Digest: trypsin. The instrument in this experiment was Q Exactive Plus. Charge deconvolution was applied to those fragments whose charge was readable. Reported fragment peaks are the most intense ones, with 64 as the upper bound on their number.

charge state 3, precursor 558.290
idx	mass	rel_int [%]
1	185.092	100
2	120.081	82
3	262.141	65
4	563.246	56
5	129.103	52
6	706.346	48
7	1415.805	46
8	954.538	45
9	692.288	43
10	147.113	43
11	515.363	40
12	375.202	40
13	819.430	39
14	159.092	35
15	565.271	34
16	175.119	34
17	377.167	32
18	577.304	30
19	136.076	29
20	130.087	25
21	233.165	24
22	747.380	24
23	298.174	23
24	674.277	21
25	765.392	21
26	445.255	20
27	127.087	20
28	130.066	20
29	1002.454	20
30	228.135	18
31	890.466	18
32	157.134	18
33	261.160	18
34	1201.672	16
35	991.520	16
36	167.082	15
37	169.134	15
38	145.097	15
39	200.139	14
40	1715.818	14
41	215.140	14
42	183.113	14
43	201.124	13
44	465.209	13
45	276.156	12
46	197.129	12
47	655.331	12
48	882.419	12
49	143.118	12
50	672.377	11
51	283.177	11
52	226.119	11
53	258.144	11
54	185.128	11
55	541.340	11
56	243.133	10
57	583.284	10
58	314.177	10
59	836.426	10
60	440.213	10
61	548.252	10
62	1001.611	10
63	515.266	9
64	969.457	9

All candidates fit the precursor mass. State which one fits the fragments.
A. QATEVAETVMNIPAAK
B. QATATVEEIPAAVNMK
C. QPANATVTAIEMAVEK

C - QPANATVTAIEMAVEK.

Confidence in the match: 99%
Peak identities:
ion	m/z
y1 +K	147.11
y2 +E	276.16
y5 +MAV	577.30
y6 +E	706.35
y7 +I	819.43
y8 +A	890.47
y9 +T	991.52
b2 +QP	226.12
b6	583.28
y1-H2O	129.10
y1-NH3	130.09
y2-H2O	258.14
b5-NH3	465.21
b6-H2O	565.27
b8-H2O	765.39
b9-H2O	836.43